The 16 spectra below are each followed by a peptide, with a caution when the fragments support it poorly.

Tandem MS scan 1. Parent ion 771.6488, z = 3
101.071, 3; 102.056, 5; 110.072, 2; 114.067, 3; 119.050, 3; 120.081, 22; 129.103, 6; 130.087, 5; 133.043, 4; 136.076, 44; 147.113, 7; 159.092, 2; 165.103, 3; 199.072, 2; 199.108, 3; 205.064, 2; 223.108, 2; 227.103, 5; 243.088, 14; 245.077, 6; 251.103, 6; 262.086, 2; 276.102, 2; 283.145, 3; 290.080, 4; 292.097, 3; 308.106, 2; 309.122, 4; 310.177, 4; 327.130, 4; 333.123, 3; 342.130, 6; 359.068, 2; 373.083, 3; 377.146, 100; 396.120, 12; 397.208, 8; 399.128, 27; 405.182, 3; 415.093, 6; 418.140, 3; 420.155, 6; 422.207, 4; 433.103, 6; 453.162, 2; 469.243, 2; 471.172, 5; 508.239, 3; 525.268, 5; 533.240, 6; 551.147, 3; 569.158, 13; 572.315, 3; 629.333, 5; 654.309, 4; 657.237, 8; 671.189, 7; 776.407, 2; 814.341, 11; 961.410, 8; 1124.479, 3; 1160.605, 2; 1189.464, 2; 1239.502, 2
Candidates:
#1 ISGM[+15.9949]QPEDEADYFC[+57.0215]Q[+0.9840]QSYK (0.95)
Elemental formula: C98H141N23O38S2
Intensity explained: 42%
Protein: Ig-like domain-containing protein (A0ABK0LQ52)
Peak assignments: Imm-Q at 101.071, Imm-E at 102.056, Imm-F at 120.081, y1-H2O at 129.103, y1-NH3 at 130.087, Imm-C(cam) at 133.043, Imm-Y at 136.076, y1 at 147.113, y3++ at 199.108, SGM[+15.9949] internal at 292.097, y2 at 310.177, GM[+15.9949]Q internal at 333.123, PED internal at 342.130, y3 at 397.208, b4 at 405.182, C[+57.0215]Q[+0.9840]Q internal at 418.140, SGM[+15.9949]Q internal at 420.155, b5-CH4SO at 469.243, YFC[+57.0215] internal at 471.172, y4-NH3 at 508.239, y4 at 525.268, b5 at 533.240, y5 at 654.309, PEDEAD internal at 657.237, y6 at 814.341, y7 at 961.410, y8 at 1124.479, b11 at 1189.464, y9 at 1239.502

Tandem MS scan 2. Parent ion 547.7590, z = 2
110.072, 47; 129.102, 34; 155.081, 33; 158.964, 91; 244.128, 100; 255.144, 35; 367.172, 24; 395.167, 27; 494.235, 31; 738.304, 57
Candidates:
#1 AADHVEDLPGA (0.90)
Elemental formula: C46H71N13O18
Intensity explained: 67%
Cleavage: one end was not made by the enzyme
Peak assignments: Imm-H at 110.072, PG internal at 155.081, y3 at 244.128, a4 at 367.172, b4 at 395.167, b5 at 494.235, b7 at 738.304

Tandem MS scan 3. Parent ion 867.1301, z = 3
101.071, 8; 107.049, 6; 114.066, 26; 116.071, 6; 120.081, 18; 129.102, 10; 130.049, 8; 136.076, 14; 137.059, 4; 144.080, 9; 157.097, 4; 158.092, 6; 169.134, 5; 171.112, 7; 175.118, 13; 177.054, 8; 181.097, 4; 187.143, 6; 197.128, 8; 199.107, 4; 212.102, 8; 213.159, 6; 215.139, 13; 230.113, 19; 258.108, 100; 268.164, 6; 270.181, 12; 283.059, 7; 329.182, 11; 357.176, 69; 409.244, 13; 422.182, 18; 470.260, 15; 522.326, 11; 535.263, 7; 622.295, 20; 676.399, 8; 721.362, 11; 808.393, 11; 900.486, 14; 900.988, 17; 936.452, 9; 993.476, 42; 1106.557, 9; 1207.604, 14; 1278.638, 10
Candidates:
#1 [+43.0058]-DVVLTQTPPTLLATIGQSVSISC[+57.0215]R (0.90)
Elemental formula: C111H191N31O38S
Intensity explained: 76%
Protein: Ig-like domain-containing protein (ENSRNOG00000066431, M0RDZ5)
Peak assignments: Imm-Q at 101.071, y1-NH3 at 158.092, IG internal at 171.112, y1 at 175.118, TP-H2O internal at 181.097, LT-CO internal at 187.143, LT-H2O internal at 197.128, TP internal at 199.107, VL internal at 213.159, LT internal at 215.139, a2 at 230.113, b2 at 258.108, a3 at 329.182, b3 at 357.176, PPTL internal at 409.244, y3 at 422.182, b4 at 470.260, PPTLL internal at 522.326, y4 at 535.263, y5 at 622.295, y6 at 721.362, y7 at 808.393, y17++ at 900.486, y17++ M+1 at 900.988, y8 at 936.452, y9 at 993.476, y10 at 1106.557, y11 at 1207.604, y12 at 1278.638

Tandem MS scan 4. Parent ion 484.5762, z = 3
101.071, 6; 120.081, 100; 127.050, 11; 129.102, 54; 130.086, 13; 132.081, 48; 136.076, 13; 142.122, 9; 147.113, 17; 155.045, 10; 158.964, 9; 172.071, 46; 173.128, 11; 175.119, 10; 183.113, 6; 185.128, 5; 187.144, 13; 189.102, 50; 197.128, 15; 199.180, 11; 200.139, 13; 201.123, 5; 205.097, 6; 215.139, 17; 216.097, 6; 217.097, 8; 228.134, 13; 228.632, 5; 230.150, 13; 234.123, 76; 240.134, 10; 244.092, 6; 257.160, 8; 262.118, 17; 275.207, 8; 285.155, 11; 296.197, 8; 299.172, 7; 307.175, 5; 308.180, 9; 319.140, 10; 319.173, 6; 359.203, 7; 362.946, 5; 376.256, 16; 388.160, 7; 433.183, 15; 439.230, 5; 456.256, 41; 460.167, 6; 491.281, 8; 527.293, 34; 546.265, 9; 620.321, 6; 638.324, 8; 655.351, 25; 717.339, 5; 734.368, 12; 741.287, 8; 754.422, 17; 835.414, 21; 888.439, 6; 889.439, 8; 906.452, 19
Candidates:
#1 [+57.0215]-GFGNIATNEDTKK (0.70)
#2 something else (0.30)
Peak assignments: Imm-F at 120.081, y1-H2O at 129.102, y1-NH3 at 130.086, y1 at 147.113, a2 at 234.123, b2 at 262.118, y2 at 275.207, GNI internal at 285.155, NIA internal at 299.172, b3 at 319.140, y3 at 376.256, b4 at 433.183, TNED internal at 460.167, y4 at 491.281, b5 at 546.265, y5 at 620.321, y6-NH3 at 717.339, y6 at 734.368, y7 at 835.414, y8-H2O at 888.439, y8 at 906.452

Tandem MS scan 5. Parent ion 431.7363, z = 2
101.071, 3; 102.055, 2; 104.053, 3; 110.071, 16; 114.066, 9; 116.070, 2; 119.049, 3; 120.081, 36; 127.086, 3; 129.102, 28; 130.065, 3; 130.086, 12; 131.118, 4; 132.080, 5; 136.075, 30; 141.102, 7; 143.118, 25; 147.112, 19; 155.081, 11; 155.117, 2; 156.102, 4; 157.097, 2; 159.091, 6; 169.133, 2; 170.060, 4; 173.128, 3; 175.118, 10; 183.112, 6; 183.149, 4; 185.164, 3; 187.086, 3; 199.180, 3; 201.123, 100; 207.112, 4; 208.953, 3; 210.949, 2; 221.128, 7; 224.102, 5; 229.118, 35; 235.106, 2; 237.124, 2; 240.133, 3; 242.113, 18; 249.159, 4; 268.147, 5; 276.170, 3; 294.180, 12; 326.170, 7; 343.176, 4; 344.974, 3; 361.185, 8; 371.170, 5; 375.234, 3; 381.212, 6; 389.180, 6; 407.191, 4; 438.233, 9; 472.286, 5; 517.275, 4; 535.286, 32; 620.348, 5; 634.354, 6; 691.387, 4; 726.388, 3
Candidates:
#1 DLVPGSFK (0.99)
Elemental formula: C40H63N9O12
Intensity explained: 60%
Cleavage: one end was not made by the enzyme
Peak assignments: Imm-F at 120.081, PG-CO internal at 127.086, y1-H2O at 129.102, y1-NH3 at 130.086, y1 at 147.112, PG internal at 155.081, a2 at 201.123, SF-CO internal at 207.112, PGS-H2O internal at 224.102, b2 at 229.118, SF internal at 235.106, PGS internal at 242.113, y5++ at 268.147, y2-H2O at 276.170, y2 at 294.180, y3 at 381.212, PGSF internal at 389.180, y4 at 438.233, y5-H2O at 517.275, y5 at 535.286, y6 at 634.354

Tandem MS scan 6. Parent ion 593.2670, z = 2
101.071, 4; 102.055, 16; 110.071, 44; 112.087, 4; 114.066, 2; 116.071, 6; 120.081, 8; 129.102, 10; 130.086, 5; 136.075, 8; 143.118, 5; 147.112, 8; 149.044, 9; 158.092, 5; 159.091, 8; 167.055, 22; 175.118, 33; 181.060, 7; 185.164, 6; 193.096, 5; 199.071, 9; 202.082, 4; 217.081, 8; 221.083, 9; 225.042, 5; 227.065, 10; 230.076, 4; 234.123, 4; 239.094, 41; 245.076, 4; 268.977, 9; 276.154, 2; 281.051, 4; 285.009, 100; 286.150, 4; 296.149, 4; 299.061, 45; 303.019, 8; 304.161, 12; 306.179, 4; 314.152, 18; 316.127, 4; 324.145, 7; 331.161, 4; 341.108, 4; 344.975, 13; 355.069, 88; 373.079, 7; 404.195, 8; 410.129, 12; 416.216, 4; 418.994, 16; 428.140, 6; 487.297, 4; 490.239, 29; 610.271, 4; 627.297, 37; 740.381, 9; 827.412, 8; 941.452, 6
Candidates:
#1 EDNSIHWER (0.99)
Elemental formula: C50H72N16O18
Intensity explained: 34%
Peak assignments: a1 at 102.055, Imm-H at 110.071, Imm-R-NH3 at 112.087, y1-NH3 at 158.092, Imm-W at 159.091, y1 at 175.118, a2 at 217.081, b2-H2O at 227.065, b2 at 245.076, y2-H2O at 286.150, y2 at 304.161, y4++ at 314.152, b3-H2O at 341.108, b4-H2O at 428.140, y3 at 490.239, y4-NH3 at 610.271, y4 at 627.297, y5 at 740.381, y6 at 827.412, y7 at 941.452

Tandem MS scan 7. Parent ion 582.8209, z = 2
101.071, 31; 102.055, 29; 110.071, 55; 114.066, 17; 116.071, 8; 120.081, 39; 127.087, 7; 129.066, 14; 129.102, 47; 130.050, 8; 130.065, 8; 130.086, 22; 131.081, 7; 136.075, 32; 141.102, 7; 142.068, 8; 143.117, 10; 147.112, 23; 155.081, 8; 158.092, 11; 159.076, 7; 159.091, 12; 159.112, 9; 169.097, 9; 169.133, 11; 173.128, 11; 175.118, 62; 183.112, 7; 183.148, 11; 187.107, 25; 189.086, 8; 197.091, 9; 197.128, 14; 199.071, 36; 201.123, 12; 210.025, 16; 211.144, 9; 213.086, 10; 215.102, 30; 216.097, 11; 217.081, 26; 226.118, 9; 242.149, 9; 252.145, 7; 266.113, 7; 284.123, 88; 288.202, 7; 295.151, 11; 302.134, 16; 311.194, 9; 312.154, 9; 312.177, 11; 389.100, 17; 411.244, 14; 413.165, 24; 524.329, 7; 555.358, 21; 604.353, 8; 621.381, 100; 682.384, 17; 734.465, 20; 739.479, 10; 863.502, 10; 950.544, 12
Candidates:
#1 [+27.9949]-SVSELPIVHR (0.90)
Elemental formula: C51H85N15O16
Intensity explained: 55%
Peak assignments: Imm-E at 102.055, Imm-H at 110.071, y1-NH3 at 158.092, y1 at 175.118, LP-CO internal at 183.148, a2 at 187.107, SE-CO internal at 189.086, b2-H2O at 197.091, SE-H2O internal at 199.071, LP internal at 211.144, b2 at 215.102, SE internal at 217.081, b3-H2O at 284.123, y2-NH3 at 295.151, b3 at 302.134, y5++ at 311.194, y2 at 312.177, y3 at 411.244, b4-H2O at 413.165, y4 at 524.329, y5-NH3 at 604.353, y5 at 621.381, y6 at 734.465, y7 at 863.502, y8 at 950.544

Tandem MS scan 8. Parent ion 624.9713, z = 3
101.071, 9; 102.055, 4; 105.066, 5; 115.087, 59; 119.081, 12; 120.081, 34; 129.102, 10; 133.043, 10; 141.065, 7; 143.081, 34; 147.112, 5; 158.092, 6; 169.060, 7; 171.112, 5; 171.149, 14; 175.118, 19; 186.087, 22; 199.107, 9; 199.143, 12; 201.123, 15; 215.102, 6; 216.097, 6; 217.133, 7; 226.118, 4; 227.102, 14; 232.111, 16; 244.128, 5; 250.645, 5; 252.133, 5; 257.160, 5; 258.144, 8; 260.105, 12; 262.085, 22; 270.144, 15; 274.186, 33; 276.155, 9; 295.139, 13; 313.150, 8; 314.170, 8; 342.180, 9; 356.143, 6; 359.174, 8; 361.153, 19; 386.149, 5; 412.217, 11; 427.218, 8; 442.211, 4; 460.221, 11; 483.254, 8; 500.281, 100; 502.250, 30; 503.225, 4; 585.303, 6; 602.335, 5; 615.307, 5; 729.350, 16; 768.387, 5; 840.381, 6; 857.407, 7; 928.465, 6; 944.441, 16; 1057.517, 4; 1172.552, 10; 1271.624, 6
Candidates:
#1 [+43.0058]-VTC[+57.0215]VVVDISQNDPEVR (0.85)
#2 something else (0.15)
Elemental formula: C77H129N23O29S
Intensity explained: 68%
Peak assignments: Imm-Q at 101.071, Imm-E at 102.055, a1 at 115.087, Imm-C(cam) at 133.043, b1 at 143.081, y1-NH3 at 158.092, VV-CO internal at 171.149, y1 at 175.118, PE-CO internal at 199.107, VV internal at 199.143, IS internal at 201.123, VD internal at 215.102, SQ internal at 216.097, b2-H2O at 226.118, PE internal at 227.102, C[+57.0215]V-CO internal at 232.111, b2 at 244.128, y4++ at 250.645, y2-NH3 at 257.160, C[+57.0215]V internal at 260.105, TC[+57.0215] internal at 262.085, y2 at 274.186, VVD internal at 314.170, C[+57.0215]VV internal at 359.174, TC[+57.0215]V internal at 361.153, b3-H2O at 386.149, TC[+57.0215]VV internal at 460.221, y4-NH3 at 483.254, y4 at 500.281, b4 at 503.225, y5 at 615.307, y6 at 729.350, y7-NH3 at 840.381, y7 at 857.407, y8 at 944.441, y9 at 1057.517, y10 at 1172.552, y11 at 1271.624

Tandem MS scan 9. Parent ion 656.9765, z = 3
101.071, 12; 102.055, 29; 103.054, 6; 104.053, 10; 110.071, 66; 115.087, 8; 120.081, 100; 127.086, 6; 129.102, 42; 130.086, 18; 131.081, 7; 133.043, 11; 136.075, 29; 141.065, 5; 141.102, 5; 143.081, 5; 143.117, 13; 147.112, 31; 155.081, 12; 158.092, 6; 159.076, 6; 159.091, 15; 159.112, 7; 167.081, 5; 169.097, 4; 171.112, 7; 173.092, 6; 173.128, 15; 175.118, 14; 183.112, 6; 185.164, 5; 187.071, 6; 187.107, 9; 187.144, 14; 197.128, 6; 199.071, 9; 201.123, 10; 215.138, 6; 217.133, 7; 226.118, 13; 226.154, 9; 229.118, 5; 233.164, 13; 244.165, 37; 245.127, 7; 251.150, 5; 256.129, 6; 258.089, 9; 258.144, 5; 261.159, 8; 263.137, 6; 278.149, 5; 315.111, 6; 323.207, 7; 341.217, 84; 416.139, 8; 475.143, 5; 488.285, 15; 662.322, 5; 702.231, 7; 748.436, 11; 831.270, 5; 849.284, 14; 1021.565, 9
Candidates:
#1 PC[+57.0215]GC[+57.0215]TGSEVSSVFIFPPK (0.99)
Elemental formula: C87H133N21O27S2
Intensity explained: 62%
Cleavage: one end was not made by the enzyme
Peak assignments: Imm-E at 102.055, Imm-F at 120.081, y1-H2O at 129.102, y1-NH3 at 130.086, TG-CO internal at 131.081, Imm-C(cam) at 133.043, TG-H2O internal at 141.065, y1 at 147.112, TG internal at 159.076, VS-CO internal at 159.112, VS-H2O internal at 169.097, y3++ at 171.112, VS internal at 187.107, EV-CO internal at 201.123, FP-CO internal at 217.133, y2-H2O at 226.154, EV internal at 229.118, FI-CO internal at 233.164, y2 at 244.165, FP internal at 245.127, b2 at 258.089, FI internal at 261.159, b3 at 315.111, y3-H2O at 323.207, y3 at 341.217, b4 at 475.143, y4 at 488.285, b7-H2O at 702.231, y6 at 748.436, b8-H2O at 831.270, b8 at 849.284, y9 at 1021.565

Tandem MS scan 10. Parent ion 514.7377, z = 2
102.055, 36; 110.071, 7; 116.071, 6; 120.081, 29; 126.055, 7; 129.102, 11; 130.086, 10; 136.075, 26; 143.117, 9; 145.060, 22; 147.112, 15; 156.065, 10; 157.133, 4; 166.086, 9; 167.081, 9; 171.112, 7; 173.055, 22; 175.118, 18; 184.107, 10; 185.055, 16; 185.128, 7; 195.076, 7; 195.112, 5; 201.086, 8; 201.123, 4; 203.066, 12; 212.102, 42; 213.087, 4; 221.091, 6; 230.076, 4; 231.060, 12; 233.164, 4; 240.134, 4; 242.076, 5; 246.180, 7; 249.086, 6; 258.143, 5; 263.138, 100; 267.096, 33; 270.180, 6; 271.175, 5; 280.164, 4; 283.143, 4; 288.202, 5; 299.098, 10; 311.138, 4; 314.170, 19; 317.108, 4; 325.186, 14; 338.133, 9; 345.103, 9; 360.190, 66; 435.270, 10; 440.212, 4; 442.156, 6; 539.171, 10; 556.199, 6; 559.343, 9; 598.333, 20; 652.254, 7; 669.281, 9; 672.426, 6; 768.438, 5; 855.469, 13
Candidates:
#1 DDNPNLPPF (0.99)
Elemental formula: C46H65N11O16
Intensity explained: 36%
Protein: Albumin (Alb, P02770)
Cleavage: one end was not made by the enzyme
Peak assignments: Imm-F at 120.081, y1 at 166.086, a2 at 203.066, b2 at 231.060, y2 at 263.138, a3 at 317.108, PNL internal at 325.186, b3 at 345.103, y3 at 360.190, b4 at 442.156, b5-NH3 at 539.171, b5 at 556.199, b6-NH3 at 652.254, b6 at 669.281

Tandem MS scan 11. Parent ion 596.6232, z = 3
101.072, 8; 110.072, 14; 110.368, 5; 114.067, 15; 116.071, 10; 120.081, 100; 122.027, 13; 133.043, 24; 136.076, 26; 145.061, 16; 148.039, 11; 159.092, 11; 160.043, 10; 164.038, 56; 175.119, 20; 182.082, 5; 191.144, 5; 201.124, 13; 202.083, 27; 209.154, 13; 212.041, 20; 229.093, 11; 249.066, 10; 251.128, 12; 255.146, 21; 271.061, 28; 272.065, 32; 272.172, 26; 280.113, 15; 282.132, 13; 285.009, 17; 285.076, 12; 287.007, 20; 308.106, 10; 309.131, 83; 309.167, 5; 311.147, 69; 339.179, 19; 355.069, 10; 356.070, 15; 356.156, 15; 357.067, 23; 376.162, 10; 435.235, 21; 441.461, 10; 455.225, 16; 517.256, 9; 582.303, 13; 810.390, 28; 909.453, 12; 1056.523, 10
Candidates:
#1 SGGATVVC[+57.0215]FVNNFYPR (0.99)
Elemental formula: C80H118N22O23S
Intensity explained: 36%
Protein: Ig kappa chain C region, A allele (P01836)
Cleavage: one end was not made by the enzyme
Peak assignments: Imm-F at 120.081, Imm-C(cam) at 133.043, Imm-Y at 136.076, b2 at 145.061, y1 at 175.119, b3 at 202.083, y2-NH3 at 255.146, y2 at 272.172, b5-H2O at 356.156, NNF internal at 376.162, y3 at 435.235, y4 at 582.303, y6 at 810.390, y7 at 909.453, y8 at 1056.523

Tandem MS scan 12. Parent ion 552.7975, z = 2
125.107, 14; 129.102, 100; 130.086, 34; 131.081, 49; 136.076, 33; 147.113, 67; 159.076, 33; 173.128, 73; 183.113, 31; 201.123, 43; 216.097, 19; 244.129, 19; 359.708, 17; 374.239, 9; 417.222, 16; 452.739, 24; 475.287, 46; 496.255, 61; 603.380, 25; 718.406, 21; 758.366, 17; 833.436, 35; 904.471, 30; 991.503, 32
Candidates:
#1 LSADDKTNIK (0.99)
Elemental formula: C46H81N13O18
Intensity explained: 92%
Cleavage: one end was not made by the enzyme
Peak assignments: y1-H2O at 129.102, y1-NH3 at 130.086, SA-CO internal at 131.081, y1 at 147.113, SA internal at 159.076, a2 at 173.128, b2-H2O at 183.113, b2 at 201.123, TN internal at 216.097, DK internal at 244.129, y6++ at 359.708, y3 at 374.239, y7++ at 417.222, y8++ at 452.739, y4 at 475.287, y9++ at 496.255, y5 at 603.380, y6 at 718.406, y7 at 833.436, y8 at 904.471, y9 at 991.503

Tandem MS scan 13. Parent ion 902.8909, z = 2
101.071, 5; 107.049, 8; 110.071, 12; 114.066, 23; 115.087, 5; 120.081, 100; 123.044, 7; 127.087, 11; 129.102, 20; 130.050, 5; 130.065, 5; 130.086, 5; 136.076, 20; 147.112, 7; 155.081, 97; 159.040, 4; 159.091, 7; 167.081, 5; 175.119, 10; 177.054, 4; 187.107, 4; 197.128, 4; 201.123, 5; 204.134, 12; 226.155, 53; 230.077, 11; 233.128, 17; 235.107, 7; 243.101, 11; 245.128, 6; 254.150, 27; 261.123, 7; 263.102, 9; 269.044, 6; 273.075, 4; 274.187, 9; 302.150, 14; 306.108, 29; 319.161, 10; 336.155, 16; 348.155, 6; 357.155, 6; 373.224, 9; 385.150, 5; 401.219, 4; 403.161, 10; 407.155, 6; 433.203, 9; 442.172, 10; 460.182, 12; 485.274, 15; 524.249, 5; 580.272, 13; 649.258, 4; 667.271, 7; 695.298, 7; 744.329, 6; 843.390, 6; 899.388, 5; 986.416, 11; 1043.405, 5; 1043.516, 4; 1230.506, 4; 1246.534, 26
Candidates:
#1 [+43.0058]-DFPGVPYSGFDFNDGK (0.85)
#2 something else (0.15)
Elemental formula: C83H109N19O27
Intensity explained: 47%
Peak assignments: Imm-F at 120.081, y1-H2O at 129.102, y1-NH3 at 130.086, Imm-Y at 136.076, y1 at 147.112, b1 at 159.040, y2-NH3 at 187.107, y2 at 204.134, PGV internal at 254.150, FPG internal at 302.150, b2 at 306.108, y3 at 319.161, PYS internal at 348.155, b3-H2O at 385.150, FPGV internal at 401.219, b3 at 403.161, SGFD internal at 407.155, y4 at 433.203, b4-H2O at 442.172, b4 at 460.182, y5 at 580.272, PYSGFD internal at 667.271, y6 at 695.298, y8 at 899.388, y9 at 986.416, y11 at 1246.534

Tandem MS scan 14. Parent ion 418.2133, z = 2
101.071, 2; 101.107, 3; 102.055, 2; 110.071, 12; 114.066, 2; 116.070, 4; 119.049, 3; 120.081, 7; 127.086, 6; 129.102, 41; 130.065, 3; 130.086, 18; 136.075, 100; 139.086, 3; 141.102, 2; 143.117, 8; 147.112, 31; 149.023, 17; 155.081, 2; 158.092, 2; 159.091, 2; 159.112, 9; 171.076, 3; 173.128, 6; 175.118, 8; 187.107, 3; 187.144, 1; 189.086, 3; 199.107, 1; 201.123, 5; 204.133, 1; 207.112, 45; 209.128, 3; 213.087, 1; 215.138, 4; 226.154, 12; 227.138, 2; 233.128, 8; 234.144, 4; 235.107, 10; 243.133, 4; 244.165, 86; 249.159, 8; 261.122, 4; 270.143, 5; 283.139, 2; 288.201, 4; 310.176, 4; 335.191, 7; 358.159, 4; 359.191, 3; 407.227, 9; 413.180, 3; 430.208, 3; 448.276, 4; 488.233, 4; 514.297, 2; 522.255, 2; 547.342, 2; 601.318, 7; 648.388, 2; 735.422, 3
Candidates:
#1 AYIEDPK (0.98)
Elemental formula: C38H58N8O13
Intensity explained: 66%
Cleavage: one end was not made by the enzyme
Peak assignments: Imm-K at 101.107, Imm-E at 102.055, y1-H2O at 129.102, y1-NH3 at 130.086, Imm-Y at 136.075, y1 at 147.112, a2 at 207.112, DP internal at 213.087, IE-CO internal at 215.138, y2-H2O at 226.154, y2-NH3 at 227.138, b2 at 235.107, IE internal at 243.133, y2 at 244.165, IED internal at 358.159, y3 at 359.191, y4 at 488.233, y5 at 601.318

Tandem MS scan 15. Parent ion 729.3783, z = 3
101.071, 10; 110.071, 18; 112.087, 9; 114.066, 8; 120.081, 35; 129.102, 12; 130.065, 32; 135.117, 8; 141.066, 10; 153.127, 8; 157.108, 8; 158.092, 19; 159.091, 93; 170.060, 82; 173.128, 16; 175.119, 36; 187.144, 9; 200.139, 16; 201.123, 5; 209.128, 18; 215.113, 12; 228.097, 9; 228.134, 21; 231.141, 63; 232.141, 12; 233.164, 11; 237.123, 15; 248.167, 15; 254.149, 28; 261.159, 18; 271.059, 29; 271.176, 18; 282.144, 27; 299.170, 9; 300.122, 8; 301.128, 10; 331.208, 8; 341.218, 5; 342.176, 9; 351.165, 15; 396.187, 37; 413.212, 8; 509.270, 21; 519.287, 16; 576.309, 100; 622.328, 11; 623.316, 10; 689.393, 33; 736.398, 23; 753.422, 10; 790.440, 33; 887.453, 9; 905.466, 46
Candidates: unassigned

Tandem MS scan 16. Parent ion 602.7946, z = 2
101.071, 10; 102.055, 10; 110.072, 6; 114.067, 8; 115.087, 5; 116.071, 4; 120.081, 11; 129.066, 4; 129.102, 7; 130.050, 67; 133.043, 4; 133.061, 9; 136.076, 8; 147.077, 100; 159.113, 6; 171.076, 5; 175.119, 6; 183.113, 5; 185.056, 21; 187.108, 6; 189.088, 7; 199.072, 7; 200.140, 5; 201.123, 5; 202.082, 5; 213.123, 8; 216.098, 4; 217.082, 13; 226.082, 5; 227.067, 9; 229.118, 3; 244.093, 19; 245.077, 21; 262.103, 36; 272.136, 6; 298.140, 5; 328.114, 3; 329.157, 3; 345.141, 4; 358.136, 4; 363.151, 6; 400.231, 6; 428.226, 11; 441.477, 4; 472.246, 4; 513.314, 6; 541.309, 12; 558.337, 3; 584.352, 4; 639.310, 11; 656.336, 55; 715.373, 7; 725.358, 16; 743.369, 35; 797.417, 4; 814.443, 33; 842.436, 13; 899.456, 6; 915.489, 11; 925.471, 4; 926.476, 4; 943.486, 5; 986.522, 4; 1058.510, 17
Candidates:
#1 RDGVLDSVTDQ (0.99)
Elemental formula: C48H81N15O21
Intensity explained: 76%
Cleavage: one end was not made by the enzyme
Peak assignments: Imm-Q at 101.071, y1-H2O at 129.066, y1-NH3 at 130.050, y1 at 147.077, SV-CO internal at 159.113, VT-H2O internal at 183.113, SV internal at 187.108, TD-CO internal at 189.088, TD-H2O internal at 199.072, VT internal at 201.123, TD internal at 217.082, LD internal at 229.118, y2-H2O at 244.093, y2-NH3 at 245.077, y2 at 262.103, b2 at 272.136, b3 at 329.157, y3-H2O at 345.141, y3 at 363.151, a4 at 400.231, b4 at 428.226, b9++ at 472.246, a5 at 513.314, b5 at 541.309, b6-NH3 at 639.310, b6 at 656.336, a7 at 715.373, b7-H2O at 725.358, b7 at 743.369, a8 at 814.443, b8 at 842.436, a9 at 915.489, b9-H2O at 925.471, b9-H2O M+1 at 926.476, b9 at 943.486, b10 at 1058.510

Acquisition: Taxon: Rattus norvegicus. The proteins had been digested by trypsin.